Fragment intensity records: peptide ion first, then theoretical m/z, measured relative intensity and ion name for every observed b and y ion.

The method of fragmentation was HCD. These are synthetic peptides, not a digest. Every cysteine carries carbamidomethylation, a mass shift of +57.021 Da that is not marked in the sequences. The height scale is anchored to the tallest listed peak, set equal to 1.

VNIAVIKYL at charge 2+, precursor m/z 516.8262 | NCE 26
132.102	0.08 y1
214.119	1.00 b2
295.165	0.12 y2
327.203	0.26 b3
398.240	0.17 b4
410.271	0.04 y7^2+
423.260	0.27 y3
467.292	0.02 y8^2+
497.308	0.11 b5
536.344	0.28 y4
610.392	0.05 b6
635.413	0.39 y5
706.450	0.72 y6
738.487	0.02 b7
819.534	0.39 y7
901.551	0.09 b8
933.577	0.14 y8

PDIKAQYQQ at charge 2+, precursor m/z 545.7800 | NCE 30
147.076	1.00 y1
213.087	0.91 b2
275.135	0.21 y2
326.171	0.35 b3
327.184	0.06 b6^2+
408.716	0.20 b7^2+
438.198	0.16 y3
454.266	0.17 b4
472.745	0.25 b8^2+
525.303	0.14 b5
653.362	0.35 b6
765.389	0.23 y6
816.425	0.35 b7
878.473	0.22 y7
944.484	0.28 b8
993.500	0.21 y8

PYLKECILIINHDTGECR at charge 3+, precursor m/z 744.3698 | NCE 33
175.119	0.14 y1
261.123	1.00 b2
335.150	0.35 y2
374.207	0.20 b3
437.677	0.36 y7^2+
452.733	0.11 b7^2+
494.699	0.22 y8^2+
502.302	0.05 b4
509.276	0.16 b8^2+
521.214	0.15 y4
551.241	0.16 y9^2+
565.818	0.03 b9^2+
607.783	0.05 y10^2+
622.261	0.77 y5
622.360	0.04 b10^2+
631.345	0.10 b5
664.325	0.04 y11^2+
737.288	0.60 y6
791.376	0.09 b6
800.882	0.16 y13^2+
865.403	0.29 y14^2+
874.347	0.43 y7
904.460	0.23 b7
929.451	0.29 y15^2+
985.993	0.21 y16^2+
988.390	0.77 y8
1017.544	0.33 b8
1067.525	0.08 y17^2+
1101.474	0.59 y9
1130.628	0.15 b9
1214.558	0.31 y10
1327.642	0.22 y11